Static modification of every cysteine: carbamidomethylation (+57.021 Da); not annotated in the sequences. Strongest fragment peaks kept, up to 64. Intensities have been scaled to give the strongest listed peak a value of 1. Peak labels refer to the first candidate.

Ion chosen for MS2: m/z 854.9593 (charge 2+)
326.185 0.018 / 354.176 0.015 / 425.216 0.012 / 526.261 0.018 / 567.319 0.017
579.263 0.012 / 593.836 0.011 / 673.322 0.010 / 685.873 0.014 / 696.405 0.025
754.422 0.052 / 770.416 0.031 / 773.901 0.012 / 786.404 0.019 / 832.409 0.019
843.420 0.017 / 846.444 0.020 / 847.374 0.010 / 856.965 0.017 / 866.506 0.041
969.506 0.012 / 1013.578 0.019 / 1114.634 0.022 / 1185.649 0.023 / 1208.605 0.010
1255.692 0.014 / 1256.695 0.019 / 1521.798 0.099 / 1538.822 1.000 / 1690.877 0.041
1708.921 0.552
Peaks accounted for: y15 at 1538.82, prec at 1708.92, y15-NH3 at 1521.80, y8 at 866.51, y6 at 696.41, y11 at 1185.65, y10 at 1114.63, prec-NH3^2+ at 846.44, y9 at 1013.58, y12 at 1256.70, internal-PANAAT at 526.26, b9 at 843.42, internal-PANA at 354.18, y13^2+ at 685.87, internal-PANAA at 425.22
First choice: AVPANAATFLGVELAHK, 0.99
Formula: C78H125N21O22
Monoisotopic mass: 1707.9308 Da
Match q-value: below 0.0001
Order not shown by the fragments: A1-V2, P3-A4, L10-G11, V12-K17

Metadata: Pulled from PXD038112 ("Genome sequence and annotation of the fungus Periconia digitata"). Sampled organism(s): Periconia digitata. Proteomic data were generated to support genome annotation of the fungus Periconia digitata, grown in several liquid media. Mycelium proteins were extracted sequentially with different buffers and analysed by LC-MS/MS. Peptides were produced with trypsin as the protease. The instrument was timsTOF Pro.